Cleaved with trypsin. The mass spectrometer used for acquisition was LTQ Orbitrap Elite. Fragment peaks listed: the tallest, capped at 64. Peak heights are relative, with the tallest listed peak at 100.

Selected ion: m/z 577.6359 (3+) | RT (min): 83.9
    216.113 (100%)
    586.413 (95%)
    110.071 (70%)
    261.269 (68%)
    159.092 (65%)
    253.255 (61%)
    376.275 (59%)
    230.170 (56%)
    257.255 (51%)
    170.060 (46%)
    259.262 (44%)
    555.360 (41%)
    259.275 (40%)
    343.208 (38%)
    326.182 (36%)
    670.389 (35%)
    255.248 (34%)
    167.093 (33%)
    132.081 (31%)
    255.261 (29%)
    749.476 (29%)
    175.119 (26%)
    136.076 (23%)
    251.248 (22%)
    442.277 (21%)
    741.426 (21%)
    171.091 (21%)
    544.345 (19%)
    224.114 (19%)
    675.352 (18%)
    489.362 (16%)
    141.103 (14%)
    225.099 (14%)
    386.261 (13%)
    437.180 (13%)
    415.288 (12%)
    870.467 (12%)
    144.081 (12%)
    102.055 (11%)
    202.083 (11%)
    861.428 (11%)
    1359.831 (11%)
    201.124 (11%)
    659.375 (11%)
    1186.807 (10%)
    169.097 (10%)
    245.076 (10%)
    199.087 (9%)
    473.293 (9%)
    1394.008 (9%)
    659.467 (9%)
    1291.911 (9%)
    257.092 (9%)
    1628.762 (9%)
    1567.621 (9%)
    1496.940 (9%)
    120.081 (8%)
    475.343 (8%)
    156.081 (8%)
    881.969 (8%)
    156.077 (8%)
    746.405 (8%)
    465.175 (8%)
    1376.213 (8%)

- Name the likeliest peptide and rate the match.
  - WK(tmt)DSDEADLVPAR	0.99

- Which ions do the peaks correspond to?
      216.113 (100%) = n/a
    586.413 (95%) = n/a
    110.071 (70%) = n/a
    261.269 (68%) = n/a
    159.092 (65%) = imm(W)
    253.255 (61%) = n/a
    376.275 (59%) = n/a
    230.170 (56%) = cleaved tag
    257.255 (51%) = n/a
    170.060 (46%) = n/a
    259.262 (44%) = n/a
    555.360 (41%) = y5
    259.275 (40%) = n/a
    343.208 (38%) = y3
    326.182 (36%) = y3-NH3
    670.389 (35%) = y6
    255.248 (34%) = n/a
    167.093 (33%) = n/a
    132.081 (31%) = n/a
    255.261 (29%) = n/a
    749.476 (29%) = n/a
    175.119 (26%) = y1
    136.076 (23%) = n/a
    251.248 (22%) = n/a
    442.277 (21%) = y4
    741.426 (21%) = y7
    171.091 (21%) = n/a
    544.345 (19%) = b2
    224.114 (19%) = n/a
    675.352 (18%) = K(tmt)DSD internal
    489.362 (16%) = n/a
    141.103 (14%) = n/a
    225.099 (14%) = n/a
    386.261 (13%) = n/a
    437.180 (13%) = n/a
    415.288 (12%) = n/a
    870.467 (12%) = y8
    144.081 (12%) = n/a
    102.055 (11%) = imm(E)
    202.083 (11%) = n/a
    861.428 (11%) = b5
    1359.831 (11%) = n/a
    201.124 (11%) = n/a
    659.375 (11%) = b3
    1186.807 (10%) = n/a
    169.097 (10%) = n/a
    245.076 (10%) = n/a
    199.087 (9%) = n/a
    473.293 (9%) = n/a
    1394.008 (9%) = n/a
    659.467 (9%) = n/a
    1291.911 (9%) = n/a
    257.092 (9%) = n/a
    1628.762 (9%) = n/a
    1567.621 (9%) = n/a
    1496.940 (9%) = n/a
    120.081 (8%) = n/a
    475.343 (8%) = n/a
    156.081 (8%) = n/a
    881.969 (8%) = n/a
    156.077 (8%) = n/a
    746.405 (8%) = b4
    465.175 (8%) = n/a
    1376.213 (8%) = n/a